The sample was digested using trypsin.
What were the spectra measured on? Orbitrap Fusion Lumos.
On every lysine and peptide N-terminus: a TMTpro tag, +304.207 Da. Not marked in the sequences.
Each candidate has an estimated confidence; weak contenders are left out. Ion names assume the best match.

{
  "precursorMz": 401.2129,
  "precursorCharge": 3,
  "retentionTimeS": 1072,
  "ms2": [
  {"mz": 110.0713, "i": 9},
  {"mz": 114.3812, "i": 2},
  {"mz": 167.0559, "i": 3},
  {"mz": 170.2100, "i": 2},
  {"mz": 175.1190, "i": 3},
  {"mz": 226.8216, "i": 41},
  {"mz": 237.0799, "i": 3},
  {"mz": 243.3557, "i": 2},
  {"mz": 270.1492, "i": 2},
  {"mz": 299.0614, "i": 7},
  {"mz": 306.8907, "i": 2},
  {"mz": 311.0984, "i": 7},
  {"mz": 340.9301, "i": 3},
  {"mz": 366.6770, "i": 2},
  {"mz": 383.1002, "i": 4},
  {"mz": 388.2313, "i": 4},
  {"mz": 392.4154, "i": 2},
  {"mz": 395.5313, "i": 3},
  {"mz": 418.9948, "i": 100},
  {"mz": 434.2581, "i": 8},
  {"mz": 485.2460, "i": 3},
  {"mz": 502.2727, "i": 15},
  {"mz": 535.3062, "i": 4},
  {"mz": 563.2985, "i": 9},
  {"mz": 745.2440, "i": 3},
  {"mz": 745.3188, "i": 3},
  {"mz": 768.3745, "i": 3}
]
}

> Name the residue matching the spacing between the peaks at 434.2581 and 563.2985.
Taking the difference yields 129.0404, in agreement with glutamate (E), residue mass 129.0426.

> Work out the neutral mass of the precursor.
1200.617 Da, from (m/z − 1.00728) × 3.

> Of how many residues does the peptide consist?
A total of 7 residues.

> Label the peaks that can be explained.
[(175.1190, "y1"), (388.2313, "y3"), (502.2727, "y4"), (768.3745, "y6"), (434.2581, "b1"), (563.2985, "b2"), (485.2460, "y4-NH3"), (535.3062, "a2"), (110.0713, "immonium H")]

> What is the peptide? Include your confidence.
EEHNNVR
Match probability: 0.99

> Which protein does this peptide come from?
Aminomethyltransferase (gcvT, Q6MQ03), residues 34 to 40.

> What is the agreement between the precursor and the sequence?
By calculation the m/z is 401.2130, which means an error of -0.3 ppm.

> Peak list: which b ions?
b1 and b2.

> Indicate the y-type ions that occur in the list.
y1, y3, y4 and y6.